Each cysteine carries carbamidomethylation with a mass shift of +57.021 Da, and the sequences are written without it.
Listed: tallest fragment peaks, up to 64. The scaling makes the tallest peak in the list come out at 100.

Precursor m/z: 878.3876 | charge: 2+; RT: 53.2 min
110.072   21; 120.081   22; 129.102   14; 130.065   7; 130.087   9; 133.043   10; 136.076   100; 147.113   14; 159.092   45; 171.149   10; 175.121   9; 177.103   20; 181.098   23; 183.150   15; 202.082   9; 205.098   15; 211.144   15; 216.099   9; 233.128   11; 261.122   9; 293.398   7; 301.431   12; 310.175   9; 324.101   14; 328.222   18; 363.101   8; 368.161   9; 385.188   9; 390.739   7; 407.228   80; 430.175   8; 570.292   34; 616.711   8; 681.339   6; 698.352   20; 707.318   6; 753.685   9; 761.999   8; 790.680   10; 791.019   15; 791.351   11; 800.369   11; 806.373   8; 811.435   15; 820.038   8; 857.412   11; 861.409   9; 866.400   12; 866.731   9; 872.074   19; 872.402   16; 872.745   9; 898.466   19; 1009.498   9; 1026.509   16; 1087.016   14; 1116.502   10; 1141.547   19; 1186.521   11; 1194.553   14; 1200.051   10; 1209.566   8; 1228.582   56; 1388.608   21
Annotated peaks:
- y1 +K, 147.113
- y2 +Y, 310.175
- y3 +P, 407.228
- y4 +Y, 570.292
- y5 +Q, 698.352
- y6 +I, 811.435
- y7 +S, 898.466
- y9 +DQ, 1141.547
- y10 +S, 1228.582
- y11 +C, 1388.608
- b2 +GF, 205.098
- b3 +Y, 368.161
- y1-H2O, 129.102
- y1-NH3, 130.087
- y8-NH3, 1009.498
- a2, 177.103
- int. QS, 216.099
- int. YP-CO, 233.128
- int. YP, 261.122
- int. YC, 324.101
- Imm-F, 120.081
- Imm-C(cam), 133.043
- Imm-Y, 136.076
Hits:
1. GFYCSDQSIQYPYK - almost certain
Elemental formula: C80H110N18O25S
Error: -0.2 ppm
Cleavages seen: 11 of 13
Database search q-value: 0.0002
Source protein: Phospholipid phosphatase 3 (plpp3, F1Q6K0)
Protein positions: 64-77
Precursor neutral mass: 1754.761 Da
Order not fixed by the main ion series: G1-F2, D6-Q7

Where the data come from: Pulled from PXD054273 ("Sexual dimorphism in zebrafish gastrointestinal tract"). The sample derives from Danio rerio. Conditions of this sample: material: gastrointestinal tract. The protein sample was treated with trypsin for digestion. Acquisition details: instrument Q Exactive HF, fragmentation HCD.